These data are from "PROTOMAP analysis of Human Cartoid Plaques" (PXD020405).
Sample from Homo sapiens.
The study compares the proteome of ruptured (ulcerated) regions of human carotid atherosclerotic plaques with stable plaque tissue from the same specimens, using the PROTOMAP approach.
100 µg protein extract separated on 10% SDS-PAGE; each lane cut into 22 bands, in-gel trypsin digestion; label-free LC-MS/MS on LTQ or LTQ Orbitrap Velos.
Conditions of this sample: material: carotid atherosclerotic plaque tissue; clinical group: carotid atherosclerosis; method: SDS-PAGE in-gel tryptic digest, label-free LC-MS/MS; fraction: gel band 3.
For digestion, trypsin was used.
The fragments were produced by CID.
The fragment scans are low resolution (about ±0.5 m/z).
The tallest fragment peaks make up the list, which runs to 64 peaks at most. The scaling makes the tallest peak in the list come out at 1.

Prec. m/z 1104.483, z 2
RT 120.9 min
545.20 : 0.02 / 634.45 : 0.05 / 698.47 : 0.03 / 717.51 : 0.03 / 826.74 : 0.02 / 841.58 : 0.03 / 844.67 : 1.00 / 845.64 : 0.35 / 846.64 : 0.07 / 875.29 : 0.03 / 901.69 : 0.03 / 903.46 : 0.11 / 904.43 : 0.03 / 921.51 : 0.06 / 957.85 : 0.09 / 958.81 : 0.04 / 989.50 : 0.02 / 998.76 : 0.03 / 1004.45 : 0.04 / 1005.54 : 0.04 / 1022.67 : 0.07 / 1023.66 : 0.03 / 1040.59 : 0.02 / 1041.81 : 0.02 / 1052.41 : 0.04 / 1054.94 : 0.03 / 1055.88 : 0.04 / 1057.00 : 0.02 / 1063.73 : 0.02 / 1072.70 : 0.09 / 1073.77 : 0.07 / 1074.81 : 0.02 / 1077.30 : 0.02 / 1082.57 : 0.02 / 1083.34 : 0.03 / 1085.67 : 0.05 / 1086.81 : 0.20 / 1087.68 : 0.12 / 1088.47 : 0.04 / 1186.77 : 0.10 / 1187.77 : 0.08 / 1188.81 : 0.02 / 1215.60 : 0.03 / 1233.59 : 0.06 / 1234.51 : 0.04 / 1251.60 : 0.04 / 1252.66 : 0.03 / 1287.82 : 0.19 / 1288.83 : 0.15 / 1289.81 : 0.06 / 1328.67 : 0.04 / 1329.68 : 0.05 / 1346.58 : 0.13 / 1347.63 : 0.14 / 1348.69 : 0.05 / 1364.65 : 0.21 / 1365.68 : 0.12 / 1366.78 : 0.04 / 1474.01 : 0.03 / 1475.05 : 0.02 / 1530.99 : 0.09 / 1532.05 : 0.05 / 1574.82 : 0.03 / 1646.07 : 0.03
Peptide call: E[Carbamidomethyl]C[Carbamidomethyl]DTDGWTNDIPIC[Carbamidomethyl]EVVK
Confidence in the match: 35%
Competing matches: EC[Carbamidomethyl]D[Carbamidomethyl]TDGWTNDIPIC[Carbamidomethyl]EVVK (prob. 35%); EC[Carbamidomethyl]DTD[Carbamidomethyl]GWTNDIPIC[Carbamidomethyl]EVVK (prob. 5%); anything else (prob. 25%)
Measured neutral mass: 2206.951 Da
Matched peaks for the first candidate:
* 634.45 = y5
* 717.51 = b6-H2O
* 844.67 = y7
* 845.64 = y7+i
* 903.46 = b7-H2O
* 921.51 = b7
* 957.85 = y8
* 958.81 = y8+i
* 1004.45 = b8-H2O
* 1022.67 = b8
* 1023.66 = b8+i
* 1072.70 = y9
* 1073.77 = y9+i
* 1186.77 = y10
* 1187.77 = y10+i
* 1233.59 = b10-H2O
* 1251.60 = b10
* 1252.66 = b10+i
* 1287.82 = y11
* 1288.83 = y11+i
* 1346.58 = b11-H2O
* 1347.63 = b11-NH3
* 1348.69 = b11-NH3+i
* 1364.65 = b11
* 1365.68 = b11+i
* 1474.01 = y12
* 1475.05 = y12+i
* 1530.99 = y13
* 1532.05 = y13+i
* 1574.82 = b13
* 1646.07 = y14